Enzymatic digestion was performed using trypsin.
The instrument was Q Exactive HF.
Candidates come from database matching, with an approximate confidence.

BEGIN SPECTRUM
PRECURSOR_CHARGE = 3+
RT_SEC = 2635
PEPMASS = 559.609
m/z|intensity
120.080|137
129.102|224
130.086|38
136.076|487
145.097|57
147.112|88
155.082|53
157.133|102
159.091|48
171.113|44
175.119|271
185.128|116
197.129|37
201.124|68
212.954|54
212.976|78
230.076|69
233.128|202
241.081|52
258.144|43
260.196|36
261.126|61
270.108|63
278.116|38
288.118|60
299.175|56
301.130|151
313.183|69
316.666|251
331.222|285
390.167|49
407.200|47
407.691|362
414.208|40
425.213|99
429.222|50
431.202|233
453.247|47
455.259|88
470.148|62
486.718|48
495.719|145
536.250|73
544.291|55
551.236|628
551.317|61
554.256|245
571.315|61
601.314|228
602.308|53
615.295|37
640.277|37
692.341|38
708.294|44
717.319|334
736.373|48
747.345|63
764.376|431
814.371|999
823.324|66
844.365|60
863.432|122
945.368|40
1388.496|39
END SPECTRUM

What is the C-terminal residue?
Arginine (R).

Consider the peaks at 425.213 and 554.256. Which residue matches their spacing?
The step is 129.043; glutamate (E) has residue mass 129.043 and matches it.

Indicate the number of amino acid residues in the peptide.
Number of residues: 14.

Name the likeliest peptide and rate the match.
  KNVAMGYVPYEYSR (99%)

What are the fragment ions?
136.076 -> immonium Y | 171.113 -> VA internal | 175.119 -> y(1) | 197.129 -> VP internal | 233.128 -> PY-CO internal | 261.126 -> PY internal | 390.167 -> PYE internal | 407.200 -> y(3)-H2O | 407.691 -> y(6)(2+) | 425.213 -> y(3) | 536.250 -> y(4)-H2O | 544.291 -> b(5) | 554.256 -> y(4) | 601.314 -> b(6) | 717.319 -> y(5) | 747.345 -> b(7)-NH3 | 764.376 -> b(7) | 814.371 -> y(6)